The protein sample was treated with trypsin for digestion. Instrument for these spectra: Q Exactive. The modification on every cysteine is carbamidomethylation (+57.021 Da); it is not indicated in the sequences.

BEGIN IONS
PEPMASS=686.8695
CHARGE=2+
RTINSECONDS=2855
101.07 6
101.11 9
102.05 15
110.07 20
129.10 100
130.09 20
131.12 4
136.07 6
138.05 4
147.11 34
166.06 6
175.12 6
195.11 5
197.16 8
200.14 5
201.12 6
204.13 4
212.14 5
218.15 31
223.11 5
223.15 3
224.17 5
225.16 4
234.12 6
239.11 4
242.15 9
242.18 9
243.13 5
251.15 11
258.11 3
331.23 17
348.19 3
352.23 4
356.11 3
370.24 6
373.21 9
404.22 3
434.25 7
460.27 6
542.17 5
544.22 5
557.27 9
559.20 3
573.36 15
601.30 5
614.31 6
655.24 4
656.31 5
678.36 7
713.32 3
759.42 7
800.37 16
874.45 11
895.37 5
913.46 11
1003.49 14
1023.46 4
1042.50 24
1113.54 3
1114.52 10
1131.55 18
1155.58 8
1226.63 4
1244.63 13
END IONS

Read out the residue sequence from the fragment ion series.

With m/z 686.8695 and charge 2+, the precursor has a neutral mass of 1371.724 Da.

The y ions, taken from the C-terminus, build up from water plus a proton (19.018):
y1 147.11: +128.09 = K
y2 218.15: +71.04 = A
y3 331.23: +113.08 = L/I
y4 460.27: +129.04 = E
y5 573.36: +113.09 = L/I
y? 759.42: +186.06 = a gap that fits W, or A + D, or E + G (order open)
y? 874.45: +115.03 = D
y? 1003.49: +129.04 = E
y? 1131.55: +128.06 = Q
y? 1244.63: +113.08 = L/I
The whole peptide (MH+) lies 128.10 above the last y ion, matching K

b ladder, starting at 1.007 for a proton, read from the N-terminus:
b2 242.18: +241.17 = a gap that fits K + L/I (order open)
b3 370.24: +128.06 = Q
b5 614.31: +244.07 = a gap that fits D + E, or M(+15.99) + P (order open)
b? 800.37: +186.06 = a gap that fits W, or A + D, or E + G (order open)
b? 913.46: +113.09 = L/I
b? 1042.50: +129.04 = E
b? 1155.58: +113.08 = L/I
b? 1226.63: +71.05 = A
The last b ion falls 128.09 short of MH+ minus water, which corresponds to K

The steps fix KLQED<186.06>LELAK, where a mass stands for residues that they leave open. L = Leu or Ile.

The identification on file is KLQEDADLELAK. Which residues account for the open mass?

AD accounts for the 186.06 gap (calc. 186.064).
Its calculated mass is 1371.725 Da, and the precursor gives 1371.724.

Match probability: 0.99
Fragment matches: 129.10 = y1-H2O, 147.11 = y1, 218.15 = y2, 1042.50 = b9, 130.09 = y1-NH3, 1131.55 = y10, 331.23 = y3, 800.37 = b7, 573.36 = y5, 102.05 = E immonium, 1003.49 = y9, 1244.63 = y11, 913.46 = b8, 874.45 = y8, 1114.52 = y10-NH3, 101.11 = a1, 242.15 = internal-LQ, 557.27 = y10-H2O^2, 242.18 = b2, 1155.58 = b10, 759.42 = y7, 678.36 = p-NH3^2, 460.27 = y4, 101.07 = Q immonium, 370.24 = b3, 614.31 = b5, 201.12 = y2-NH3, 200.14 = y2-H2O, 243.13 = internal-LE, 224.17 = b2-H2O, 1226.63 = b11, 352.23 = b3-H2O, 225.16 = b2-NH3, 1113.54 = y10-H2O, 258.11 = internal-QE